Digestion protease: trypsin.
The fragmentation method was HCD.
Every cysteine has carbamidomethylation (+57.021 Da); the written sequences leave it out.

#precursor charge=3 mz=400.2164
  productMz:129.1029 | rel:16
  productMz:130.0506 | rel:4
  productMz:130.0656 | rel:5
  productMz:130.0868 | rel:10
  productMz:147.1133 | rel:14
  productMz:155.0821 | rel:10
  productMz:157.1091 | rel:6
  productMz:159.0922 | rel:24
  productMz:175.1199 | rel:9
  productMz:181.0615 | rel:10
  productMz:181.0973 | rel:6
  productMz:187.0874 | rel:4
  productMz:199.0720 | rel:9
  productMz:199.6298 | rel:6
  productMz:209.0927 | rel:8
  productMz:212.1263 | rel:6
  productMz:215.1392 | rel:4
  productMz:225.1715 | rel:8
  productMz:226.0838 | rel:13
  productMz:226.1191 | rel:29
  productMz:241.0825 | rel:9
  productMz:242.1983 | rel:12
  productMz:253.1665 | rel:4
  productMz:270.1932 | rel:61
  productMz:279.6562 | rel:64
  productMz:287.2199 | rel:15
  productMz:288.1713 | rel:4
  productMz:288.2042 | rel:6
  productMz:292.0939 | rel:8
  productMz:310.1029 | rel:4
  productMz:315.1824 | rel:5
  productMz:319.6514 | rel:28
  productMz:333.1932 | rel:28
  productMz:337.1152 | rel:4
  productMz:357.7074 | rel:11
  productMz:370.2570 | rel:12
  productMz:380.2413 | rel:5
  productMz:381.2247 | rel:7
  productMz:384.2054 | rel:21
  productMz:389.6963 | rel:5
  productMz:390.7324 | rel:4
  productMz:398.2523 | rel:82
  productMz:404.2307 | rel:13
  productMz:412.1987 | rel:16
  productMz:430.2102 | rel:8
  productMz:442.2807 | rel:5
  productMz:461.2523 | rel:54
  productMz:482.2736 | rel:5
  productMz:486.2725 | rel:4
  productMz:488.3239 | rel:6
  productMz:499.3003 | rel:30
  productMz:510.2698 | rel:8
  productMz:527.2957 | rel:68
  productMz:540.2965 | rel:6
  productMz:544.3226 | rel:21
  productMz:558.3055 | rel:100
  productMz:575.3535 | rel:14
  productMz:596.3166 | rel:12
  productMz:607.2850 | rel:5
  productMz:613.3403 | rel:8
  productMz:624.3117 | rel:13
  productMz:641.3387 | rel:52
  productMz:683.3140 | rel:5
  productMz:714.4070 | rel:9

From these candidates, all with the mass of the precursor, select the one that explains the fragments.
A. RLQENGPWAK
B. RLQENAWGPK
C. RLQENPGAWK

The answer is C, RLQENPGAWK. Match counts for b and y ions: 9 for A, 8 for B and 11 for C.

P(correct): 99%
Peak annotations:
y1 147.11
y2 333.19
y3 404.23
y4 461.25
y5 558.31
y5(2+) 279.66
b2 270.19
b3 398.25
b3(2+) 199.63
b4 527.30
b5 641.34
y1-H2O 129.10
y1-NH3 130.09
y2-H2O 315.18
b2-NH3 253.17
b3-H2O 380.24
b3-NH3 381.22
b4-NH3 510.27
b5-NH3 624.31
b7-NH3(2+) 389.70
a2 242.20
a3 370.26
a4 499.30
a5 613.34
internal PG 155.08
internal PGA 226.12
internal PGAW 412.20
immonium W 159.09